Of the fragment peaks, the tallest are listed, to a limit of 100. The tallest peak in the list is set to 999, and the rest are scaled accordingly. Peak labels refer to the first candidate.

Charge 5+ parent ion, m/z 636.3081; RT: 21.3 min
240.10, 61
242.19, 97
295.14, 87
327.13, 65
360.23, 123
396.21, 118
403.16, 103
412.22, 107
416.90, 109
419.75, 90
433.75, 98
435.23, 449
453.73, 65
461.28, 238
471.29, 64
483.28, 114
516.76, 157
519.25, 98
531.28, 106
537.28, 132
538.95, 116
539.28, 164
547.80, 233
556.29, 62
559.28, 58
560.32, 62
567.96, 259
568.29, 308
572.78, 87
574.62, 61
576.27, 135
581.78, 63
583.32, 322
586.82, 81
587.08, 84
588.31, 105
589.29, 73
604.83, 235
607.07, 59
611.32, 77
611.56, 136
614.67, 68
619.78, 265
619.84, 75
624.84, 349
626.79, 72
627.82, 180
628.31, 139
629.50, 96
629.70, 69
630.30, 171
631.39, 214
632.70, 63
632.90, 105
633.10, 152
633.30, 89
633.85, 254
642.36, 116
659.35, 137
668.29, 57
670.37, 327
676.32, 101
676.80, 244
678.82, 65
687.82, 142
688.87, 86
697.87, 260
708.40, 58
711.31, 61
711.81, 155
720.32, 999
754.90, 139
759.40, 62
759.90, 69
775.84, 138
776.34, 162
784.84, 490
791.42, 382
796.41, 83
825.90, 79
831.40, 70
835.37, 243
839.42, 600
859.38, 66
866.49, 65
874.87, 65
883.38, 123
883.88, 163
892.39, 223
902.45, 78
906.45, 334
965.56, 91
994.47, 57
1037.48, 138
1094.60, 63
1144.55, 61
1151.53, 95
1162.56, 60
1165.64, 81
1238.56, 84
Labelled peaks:
- 360.23: y(3) +GKR
- 461.28: y(4) +T
- 631.39: y(6) +GL
- 791.42: y(7) +C[Carbamidomethyl]
- 396.21: y(7)²⁺
- 906.45: y(8) +D
- 453.73: y(8)²⁺
- 1037.48: y(9) +M
- 519.25: y(9)²⁺
- 1151.53: y(10) +N
- 576.27: y(10)²⁺
- 1238.56: y(11) +S
- 619.78: y(11)²⁺
- 676.80: y(12)²⁺ +N
- 720.32: y(13)²⁺ +S
- 784.84: y(14)²⁺ +E
- 835.37: y(15)²⁺ +T
- 892.39: y(16)²⁺ +N
- 242.19: b(2) +LK
- 670.37: b(5) +QYH
- 866.49: b(7) +PV
- 433.75: b(7)²⁺
- 965.56: b(8) +V
- 483.28: b(8)²⁺
- 1094.60: b(9) +E
- 547.80: b(9)²⁺
- 1165.64: b(10) +A
- 583.32: b(10)²⁺
- 633.85: b(11)²⁺ +T
- 697.87: b(12)²⁺ +Q
- 754.90: b(13)²⁺ +N
- 537.28: b(14)³⁺ +T
- 668.29: y(12)-NH3²⁺
- 711.31: y(13)-H2O²⁺
- 711.81: y(13)-NH3²⁺
- 775.84: y(14)-H2O²⁺
- 776.34: y(14)-NH3²⁺
- 883.38: y(16)-H2O²⁺
- 883.88: y(16)-NH3²⁺
- 539.28: b(9)-NH3²⁺
- 624.84: b(11)-H2O²⁺
- 688.87: b(12)-H2O²⁺
- 796.41: b(14)-H2O²⁺
- 632.70: precursor-H2O⁵⁺
- 632.90: precursor-NH3⁵⁺
- 633.10: precursor-NH3⁵⁺ iso1
- 633.30: precursor-NH3⁵⁺ iso2
Best hit: LKQYHPVVEATQNTESNSNMDC[Carbamidomethyl]GLTGKR
Certainty: high
PTMs: carbamidomethylation on C22 | Calculated mass: 3176.4979 Da | Share of listed intensity explained: 59% | From protein: Lysine-specific demethylase 9 (RSBN1, Q5VWQ0) | Residues: 701-728 | Taxon: Homo sapiens | Precursor neutral mass: 3176.504 Da | Order not shown by the fragments: L1-K2, Q3-H5, P6-V7, G23-L24, G26-R28

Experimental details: Source species: Homo sapiens. Experimental condition: strain: HEK293T; material: cells. Protease: trypsin. Note that fragmentation was by HCD.